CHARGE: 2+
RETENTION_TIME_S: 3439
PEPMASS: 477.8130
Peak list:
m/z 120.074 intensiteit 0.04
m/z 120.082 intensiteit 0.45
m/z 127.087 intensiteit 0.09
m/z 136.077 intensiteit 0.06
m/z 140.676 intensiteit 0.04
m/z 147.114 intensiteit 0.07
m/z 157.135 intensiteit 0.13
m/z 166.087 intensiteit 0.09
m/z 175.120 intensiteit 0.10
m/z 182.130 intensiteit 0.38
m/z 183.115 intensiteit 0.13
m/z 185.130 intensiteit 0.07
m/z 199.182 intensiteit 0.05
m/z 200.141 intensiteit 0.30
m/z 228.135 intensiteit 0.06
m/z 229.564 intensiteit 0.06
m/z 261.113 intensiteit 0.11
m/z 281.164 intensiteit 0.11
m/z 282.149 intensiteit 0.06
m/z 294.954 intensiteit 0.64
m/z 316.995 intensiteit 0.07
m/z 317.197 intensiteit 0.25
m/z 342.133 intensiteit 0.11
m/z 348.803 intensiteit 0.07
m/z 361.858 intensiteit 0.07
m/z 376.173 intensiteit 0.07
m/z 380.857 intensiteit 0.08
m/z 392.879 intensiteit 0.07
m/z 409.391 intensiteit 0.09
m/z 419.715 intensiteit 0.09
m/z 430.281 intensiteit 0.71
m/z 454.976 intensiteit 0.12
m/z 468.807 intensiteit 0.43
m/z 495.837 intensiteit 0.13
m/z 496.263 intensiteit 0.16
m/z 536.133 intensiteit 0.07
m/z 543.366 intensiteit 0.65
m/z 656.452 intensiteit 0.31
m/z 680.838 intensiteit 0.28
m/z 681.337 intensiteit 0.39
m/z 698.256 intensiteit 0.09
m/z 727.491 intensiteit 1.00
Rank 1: QVALLLAAR
Chance of being right: 0.99
Modifications: none
Chemical formula: C43H79N13O11
Monoisotopic mass: 953.6022 Da
Mass error: +9.7 ppm
Share of listed intensity explained: 50%
Bonds covered: 6 of 8
From protein: Tigger transposable element-derived protein 3 (TIGD3, Q6B0B8)
Protein's organism: Homo sapiens
Neutral mass: 953.611 Da
Stretches of unproven order: Q1-V2
Marked peaks: y1 +R (175.120) | y3 +AA (317.197) | y4 +L (430.281) | y5 +L (543.366) | y6 +L (656.452) | y7 +A (727.491) | b2 +QV (228.135) | b3-H2O (281.164) | b3-NH3 (282.149) | a2 (200.141) | prec-H2O(2+) (468.807) | int AL-CO (157.135) | int AL (185.130)

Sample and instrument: Species: Homo sapiens. The protease used was trypsin. The data were collected using HCD fragmentation.